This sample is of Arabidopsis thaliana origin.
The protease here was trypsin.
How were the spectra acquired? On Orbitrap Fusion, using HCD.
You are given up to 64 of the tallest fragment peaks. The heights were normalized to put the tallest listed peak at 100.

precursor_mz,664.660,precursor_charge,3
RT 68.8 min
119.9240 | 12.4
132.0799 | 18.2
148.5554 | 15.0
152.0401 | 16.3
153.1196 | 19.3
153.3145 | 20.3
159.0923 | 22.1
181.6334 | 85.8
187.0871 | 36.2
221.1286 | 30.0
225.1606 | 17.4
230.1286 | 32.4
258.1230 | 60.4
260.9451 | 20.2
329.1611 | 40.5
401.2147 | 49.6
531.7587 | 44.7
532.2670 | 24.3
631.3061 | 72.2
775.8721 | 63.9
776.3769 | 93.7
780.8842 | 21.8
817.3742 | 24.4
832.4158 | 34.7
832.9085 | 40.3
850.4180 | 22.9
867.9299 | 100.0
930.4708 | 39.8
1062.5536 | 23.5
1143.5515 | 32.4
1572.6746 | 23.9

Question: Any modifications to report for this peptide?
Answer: None to report.

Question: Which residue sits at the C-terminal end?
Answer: R, that is, arginine.

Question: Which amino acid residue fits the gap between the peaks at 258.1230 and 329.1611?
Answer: Peak-to-peak difference 71.0381; matches alanine (A), residue mass 71.0371.

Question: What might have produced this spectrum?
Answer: AWAIHRDPDLWTEPER, probability 99%

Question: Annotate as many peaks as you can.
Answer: 159.0923 immonium W | 230.1286 a2 | 258.1230 b2 | 329.1611 b3 | 401.2147 y3 | 531.7587 b9²⁺ | 631.3061 y5 | 775.8721 y12²⁺ | 776.3769 y12²⁺ isotope | 817.3742 y6 | 832.4158 y13²⁺ | 867.9299 y14²⁺ | 930.4708 y7